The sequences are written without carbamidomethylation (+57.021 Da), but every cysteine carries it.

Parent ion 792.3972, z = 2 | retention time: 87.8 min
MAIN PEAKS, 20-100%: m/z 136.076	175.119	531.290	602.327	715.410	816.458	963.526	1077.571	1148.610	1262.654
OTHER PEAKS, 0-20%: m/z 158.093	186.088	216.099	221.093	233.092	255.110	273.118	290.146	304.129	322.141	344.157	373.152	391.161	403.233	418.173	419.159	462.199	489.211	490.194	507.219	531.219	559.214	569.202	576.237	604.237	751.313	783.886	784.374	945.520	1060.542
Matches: {"YGTNANFTLAQLDR": "99%"}
Chemical formula: C69H106N20O23
Monoisotopic mass: 1582.7740 Da
Precursor error: +3.7 ppm
Explained intensity: 93%
Backbone bonds with an ion: 12 of 13
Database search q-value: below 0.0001
Order taken from the database: Y1-G2
Assigned peaks:
  136.076 imm. Y
  158.093 y1-NH3
  175.119 y1
  186.088 internal-NA
  216.099 internal-TN
  221.093 b2
  273.118 y2-NH3
  290.146 y2
  304.129 b3-H2O
  322.141 b3
  344.157 internal-GTNA
  403.233 y3
  418.173 b4-H2O
  419.159 b4-NH3
  489.211 b5-H2O
  490.194 b5-NH3
  507.219 b5
  531.290 y4
  602.327 y5
  604.237 b6-NH3
  715.410 y6
  751.313 b7-NH3
  783.886 prec-NH3 2+
  816.458 y7
  945.520 y8-H2O
  963.526 y8
  1060.542 y9-NH3
  1077.571 y9
  1148.610 y10
  1262.654 y11

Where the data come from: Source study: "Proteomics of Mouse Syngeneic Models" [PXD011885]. Organism(s): Mus musculus. Lysis in 100 mM sodium carbonate; 20,000 g pellet as membrane fraction solubilised in RIPA; FASP digestion with trypsin/LysC; nano-LC C18 EASY-Spray column on Q Exactive, label-free (LFQ). Sample details: strain: A20; tumor type: B cell lymphoma; extract: membrane-enriched fraction. Protein cleavage by trypsin. MS/MS on Q Exactive, fragmentation by HCD.